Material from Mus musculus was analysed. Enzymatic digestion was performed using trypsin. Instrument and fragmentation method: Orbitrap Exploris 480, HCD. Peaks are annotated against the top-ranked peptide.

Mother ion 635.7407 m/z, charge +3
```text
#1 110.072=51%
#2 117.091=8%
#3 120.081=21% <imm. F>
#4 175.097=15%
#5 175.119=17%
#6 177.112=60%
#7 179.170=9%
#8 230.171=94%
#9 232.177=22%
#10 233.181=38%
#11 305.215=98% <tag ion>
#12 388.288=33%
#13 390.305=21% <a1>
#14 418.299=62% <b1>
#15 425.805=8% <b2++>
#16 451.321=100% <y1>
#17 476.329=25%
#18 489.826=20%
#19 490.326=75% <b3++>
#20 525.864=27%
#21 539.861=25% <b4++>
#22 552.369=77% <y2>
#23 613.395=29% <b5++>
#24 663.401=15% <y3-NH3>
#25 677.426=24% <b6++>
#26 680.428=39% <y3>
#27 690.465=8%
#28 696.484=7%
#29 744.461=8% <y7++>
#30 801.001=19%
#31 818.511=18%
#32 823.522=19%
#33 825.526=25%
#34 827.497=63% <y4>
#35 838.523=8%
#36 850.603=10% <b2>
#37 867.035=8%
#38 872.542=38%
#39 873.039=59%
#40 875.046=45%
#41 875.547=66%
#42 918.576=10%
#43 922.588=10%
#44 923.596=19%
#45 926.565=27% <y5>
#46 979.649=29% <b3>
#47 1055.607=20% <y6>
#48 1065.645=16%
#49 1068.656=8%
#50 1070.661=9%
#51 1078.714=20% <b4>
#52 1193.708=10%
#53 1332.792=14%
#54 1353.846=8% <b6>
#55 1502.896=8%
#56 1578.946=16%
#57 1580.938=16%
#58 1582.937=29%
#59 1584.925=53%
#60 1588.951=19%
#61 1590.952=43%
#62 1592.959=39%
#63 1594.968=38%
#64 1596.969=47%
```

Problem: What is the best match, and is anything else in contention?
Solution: [+304.2071]-LK[+304.2071]EVFQTK[+304.2071] (99%)

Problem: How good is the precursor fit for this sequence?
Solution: The calculated value is m/z 635.7378, and the resulting error is +4.5 ppm.